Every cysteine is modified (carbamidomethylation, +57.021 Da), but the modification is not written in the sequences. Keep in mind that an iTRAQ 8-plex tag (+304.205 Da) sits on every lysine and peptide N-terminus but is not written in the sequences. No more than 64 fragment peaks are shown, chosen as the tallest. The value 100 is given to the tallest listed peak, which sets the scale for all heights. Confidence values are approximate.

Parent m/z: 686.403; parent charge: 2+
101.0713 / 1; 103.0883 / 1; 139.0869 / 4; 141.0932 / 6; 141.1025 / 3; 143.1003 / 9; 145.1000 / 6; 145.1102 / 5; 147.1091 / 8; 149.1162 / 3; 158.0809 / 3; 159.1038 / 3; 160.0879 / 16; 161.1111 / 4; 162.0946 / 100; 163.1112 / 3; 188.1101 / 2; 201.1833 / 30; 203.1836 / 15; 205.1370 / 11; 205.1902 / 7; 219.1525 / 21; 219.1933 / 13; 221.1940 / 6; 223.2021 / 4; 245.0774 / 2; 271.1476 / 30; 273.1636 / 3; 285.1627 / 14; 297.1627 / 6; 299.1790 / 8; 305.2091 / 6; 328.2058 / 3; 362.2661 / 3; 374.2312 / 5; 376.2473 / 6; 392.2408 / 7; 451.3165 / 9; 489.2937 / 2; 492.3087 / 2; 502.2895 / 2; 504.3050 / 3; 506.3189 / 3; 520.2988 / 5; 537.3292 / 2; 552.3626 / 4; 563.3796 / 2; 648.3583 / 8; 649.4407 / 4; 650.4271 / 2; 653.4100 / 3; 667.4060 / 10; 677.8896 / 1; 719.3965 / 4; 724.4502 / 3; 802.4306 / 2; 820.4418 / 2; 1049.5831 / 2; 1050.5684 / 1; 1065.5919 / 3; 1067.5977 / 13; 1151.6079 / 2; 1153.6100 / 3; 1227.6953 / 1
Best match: SQQATTK
Estimated probability: 0.90
PTMs: only the fixed ones
Elemental formula: C44[13C]14H102N16[15N]2O19
Calculated mass: 1370.7979 Da
Matched intensity: 13%
Cleavages seen: 6 of 6
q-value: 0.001
Order not fixed by the main ion series: none
Interpreted peaks: {"y1+": 451.32, "y2+": 552.36, "y3+": 653.41, "y4+": 724.45, "b1+": 392.24, "b2+": 520.30, "b3+": 648.36, "b4+": 719.40, "b5+": 820.44, "b2-H2O+": 502.29, "b5-H2O+": 802.43, "a2+": 492.31, "precursor-NH3++": 677.89, "imm(Q)": 101.07, "cleaved tag": 305.21}

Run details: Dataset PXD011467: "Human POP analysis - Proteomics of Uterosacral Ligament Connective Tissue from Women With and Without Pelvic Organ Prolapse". The sample under study is from Homo sapiens. Sample details: material: uterosacral ligament connective tissue. Enzyme: trypsin. For these measurements the instrument was Q Exactive.